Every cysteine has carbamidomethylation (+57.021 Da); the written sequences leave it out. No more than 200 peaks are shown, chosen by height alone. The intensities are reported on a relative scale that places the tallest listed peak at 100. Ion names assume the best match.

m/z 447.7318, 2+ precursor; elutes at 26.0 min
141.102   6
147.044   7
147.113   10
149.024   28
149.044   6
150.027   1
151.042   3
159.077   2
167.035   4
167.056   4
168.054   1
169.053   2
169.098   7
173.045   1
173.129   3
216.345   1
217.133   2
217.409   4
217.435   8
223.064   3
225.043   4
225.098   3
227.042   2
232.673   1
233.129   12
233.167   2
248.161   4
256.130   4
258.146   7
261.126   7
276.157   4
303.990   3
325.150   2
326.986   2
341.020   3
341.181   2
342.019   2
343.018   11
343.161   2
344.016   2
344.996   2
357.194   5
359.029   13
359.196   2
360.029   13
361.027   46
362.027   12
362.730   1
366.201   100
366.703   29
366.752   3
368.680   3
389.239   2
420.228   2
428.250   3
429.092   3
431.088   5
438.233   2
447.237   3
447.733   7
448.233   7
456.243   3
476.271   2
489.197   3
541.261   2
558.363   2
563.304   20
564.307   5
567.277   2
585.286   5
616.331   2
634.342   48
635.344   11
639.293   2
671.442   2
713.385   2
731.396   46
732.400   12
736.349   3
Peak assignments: 147.113 [y1], 276.157 [y2], 389.239 [y3], 476.271 [y4], 563.304 [y5], 634.342 [y6], 731.396 [y7], 366.201 [y7++], 261.126 [b2], 258.146 [y2-H2O], 616.331 [y6-H2O], 713.385 [y7-H2O], 357.194 [y7-H2O++], 233.129 [a2], 447.733 [p++], 141.102 [internal PA-CO], 159.077 [internal AS], 169.098 [internal PA], 256.130 [internal PAS], 343.161 [internal PASS], 359.196 [internal ASSL], 456.243 [internal PASSL], 585.286 [internal PASSLE], 366.703 [y7++ M+1], 448.233 [p++ M+1], 564.307 [y5 M+1], 635.344 [y6 M+1], 732.400 [y7 M+1]
Ranking: {"YPASSLEK": "99%"}
PTMs: none; Precursor error: -0.4 ppm; Explained intensity: 60%; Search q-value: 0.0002; Taxon: Danio rerio; Stretches of unproven order: none

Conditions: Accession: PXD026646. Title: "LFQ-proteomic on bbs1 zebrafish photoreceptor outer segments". Origin (species): Danio rerio. Sample details: material: photoreceptor outer segments (retina); genotype: bbs1 knockout; time: adult, 5 months; extract: sucrose gradient enriched outer segments. Protease used: trypsin. Peptides were fragmented with HCD and the spectra were recorded on Q Exactive HF.